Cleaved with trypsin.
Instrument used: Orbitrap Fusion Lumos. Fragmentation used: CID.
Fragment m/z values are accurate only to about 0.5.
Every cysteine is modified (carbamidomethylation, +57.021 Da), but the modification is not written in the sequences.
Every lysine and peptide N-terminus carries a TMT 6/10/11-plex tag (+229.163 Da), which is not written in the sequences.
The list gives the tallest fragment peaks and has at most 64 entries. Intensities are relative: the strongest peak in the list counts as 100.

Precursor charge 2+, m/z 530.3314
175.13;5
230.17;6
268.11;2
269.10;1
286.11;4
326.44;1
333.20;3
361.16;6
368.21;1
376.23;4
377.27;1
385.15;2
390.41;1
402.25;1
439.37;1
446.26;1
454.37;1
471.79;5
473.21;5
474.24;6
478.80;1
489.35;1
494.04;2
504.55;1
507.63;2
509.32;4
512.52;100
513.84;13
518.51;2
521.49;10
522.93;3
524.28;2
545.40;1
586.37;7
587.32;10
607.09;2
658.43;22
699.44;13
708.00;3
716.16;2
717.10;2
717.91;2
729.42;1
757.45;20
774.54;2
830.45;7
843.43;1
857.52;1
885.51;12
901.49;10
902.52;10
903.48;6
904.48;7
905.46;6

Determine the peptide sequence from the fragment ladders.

Charge 2+ and m/z 530.3314 put the neutral mass of the precursor at 1058.648 Da.

y series, read from the C-terminus, starting from water plus a proton (19.018):
y1 175.13: +156.11 = R
y3 402.25: +227.12 = a gap that fits A + R, or L/I + N, or Q + V (order open)
y4 473.21: +70.96 = A
y5 586.37: +113.16 = L/I
y6 699.44: +113.07 = L/I
MH+ exceeds the last y ion by 360.22, corresponding to M with the terminal +229.16

Starting from a proton (1.007), the b series reads from the N-terminus:
b1 361.16: +360.15 = M with the terminal +229.16
b2 474.24: +113.08 = L/I
b3 587.32: +113.08 = L/I
b4 658.43: +71.11 = A
b5 757.45: +99.02 = V
b6 885.51: +128.06 = Q
End of the b ladder to MH+ - H2O: 156.13 = R

MLLAVQR is the matched peptide, and its calculated mass is 1058.647 Da. The mass differences alone cannot distinguish L from I.

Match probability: 99%
Marked peaks: 658.43 b4 | 757.45 b5 | 699.44 y6 | 885.51 b6 | 587.32 b3 | 521.49 p-H2O(2+) | 586.37 y5 | 361.16 b1 | 474.24 b2 | 175.13 y1 | 473.21 y4 | 286.11 y2-NH3 | 333.20 a1 | 385.15 y3-NH3 | 402.25 y3